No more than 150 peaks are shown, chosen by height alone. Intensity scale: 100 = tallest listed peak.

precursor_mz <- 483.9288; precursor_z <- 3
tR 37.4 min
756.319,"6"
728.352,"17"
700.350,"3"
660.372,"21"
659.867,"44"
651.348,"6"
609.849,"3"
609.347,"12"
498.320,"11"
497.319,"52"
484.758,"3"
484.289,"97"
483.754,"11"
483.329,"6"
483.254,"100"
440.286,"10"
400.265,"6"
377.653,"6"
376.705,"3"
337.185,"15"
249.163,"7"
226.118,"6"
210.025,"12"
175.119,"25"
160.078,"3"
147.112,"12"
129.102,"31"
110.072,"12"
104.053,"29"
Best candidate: MTGRPNAPQPPKR
Match confidence: 0.99
PTMs: none | Precursor mass error: -1.7 ppm | Share of listed intensity explained: 42% | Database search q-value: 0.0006 | Protein's organism: Pseudomonas putida | Precursor neutral mass: 1448.765 Da | Order taken from the database: G3-A7, P8-Q9, P11-K12
Interpreted peaks: 175.119 -> y1; 400.265 -> y3; 497.319 -> y4; 249.163 -> y4 2+; 609.347 -> y11 2+; 659.867 -> y12 2+; 728.352 -> b7; 700.350 -> a7; 226.118 -> internal PQ; 104.053 -> imm. M; 498.320 -> y4 M+1; 609.849 -> y11 2+ M+1; 660.372 -> y12 2+ M+1

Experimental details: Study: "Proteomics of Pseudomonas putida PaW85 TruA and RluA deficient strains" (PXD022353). Sampled organism(s): Pseudomonas putida KT2440. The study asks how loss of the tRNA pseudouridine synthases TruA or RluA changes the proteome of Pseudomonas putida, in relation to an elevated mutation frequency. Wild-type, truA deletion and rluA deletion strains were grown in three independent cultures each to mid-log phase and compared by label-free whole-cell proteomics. Recorded for this sample: strain: PaW85 (KT2440 isogenic); material: whole cells; genotype: rluA deletion; medium: M9 glucose + casamino acids; time: mid-log phase. Proteins were digested with trypsin. Instrument | LTQ Orbitrap XL.